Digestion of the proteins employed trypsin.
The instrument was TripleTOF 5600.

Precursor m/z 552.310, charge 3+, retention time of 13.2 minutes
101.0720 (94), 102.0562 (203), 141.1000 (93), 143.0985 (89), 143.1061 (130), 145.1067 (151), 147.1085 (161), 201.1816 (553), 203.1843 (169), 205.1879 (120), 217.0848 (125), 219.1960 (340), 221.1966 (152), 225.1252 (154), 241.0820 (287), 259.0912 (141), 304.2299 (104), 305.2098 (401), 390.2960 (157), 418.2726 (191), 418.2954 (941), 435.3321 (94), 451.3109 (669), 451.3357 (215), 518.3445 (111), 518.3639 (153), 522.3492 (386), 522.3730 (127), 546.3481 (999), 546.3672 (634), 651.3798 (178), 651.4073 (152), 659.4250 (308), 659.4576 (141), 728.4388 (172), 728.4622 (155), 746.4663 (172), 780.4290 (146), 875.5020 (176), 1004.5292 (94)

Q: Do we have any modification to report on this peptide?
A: Yes, an iTRAQ 8-plex tag on the N-terminus and an iTRAQ 8-plex tag on K9.

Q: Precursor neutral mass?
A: With 1.00728 as the proton mass, (m/z − 1.00728) × 3 = 1653.908 Da.

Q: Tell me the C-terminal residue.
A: Lysine, written K.

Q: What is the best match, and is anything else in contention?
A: [iTRAQ8plex]-LQLSEEEAK[iTRAQ8plex]
Est. probability: 0.99

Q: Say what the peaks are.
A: 259.09 int. EE, 305.21 whole tag, 390.30 a(1), 418.30 b(1), 451.31 y(1), 518.36 a(2), 522.35 y(2), 546.35 b(2), 651.38 y(3), 659.43 b(3), 728.46 b(4)-H2O, 746.47 b(4), 780.43 y(4), 875.50 b(5), 1004.53 b(6)